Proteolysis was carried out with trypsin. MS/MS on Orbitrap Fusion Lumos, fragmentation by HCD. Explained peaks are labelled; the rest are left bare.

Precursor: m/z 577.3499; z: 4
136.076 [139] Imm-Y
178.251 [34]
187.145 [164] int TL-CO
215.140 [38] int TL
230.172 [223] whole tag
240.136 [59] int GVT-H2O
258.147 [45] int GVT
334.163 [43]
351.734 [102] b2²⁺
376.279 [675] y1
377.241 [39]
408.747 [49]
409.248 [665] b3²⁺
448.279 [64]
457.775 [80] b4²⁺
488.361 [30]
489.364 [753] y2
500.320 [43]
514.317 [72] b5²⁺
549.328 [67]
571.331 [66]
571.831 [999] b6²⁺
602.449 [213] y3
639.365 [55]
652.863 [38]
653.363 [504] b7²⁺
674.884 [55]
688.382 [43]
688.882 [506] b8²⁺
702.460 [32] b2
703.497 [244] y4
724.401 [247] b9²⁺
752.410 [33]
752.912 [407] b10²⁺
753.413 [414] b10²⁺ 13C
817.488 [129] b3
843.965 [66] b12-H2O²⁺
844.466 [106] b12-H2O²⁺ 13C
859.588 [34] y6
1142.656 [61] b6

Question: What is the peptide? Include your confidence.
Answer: [TMT6plex]-K[TMT6plex]DDPIDYAAGVTLLK[TMT6plex]
Reliability: 99%

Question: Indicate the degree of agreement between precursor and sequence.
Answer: Theory gives m/z 577.3448; the error is then +8.8 ppm.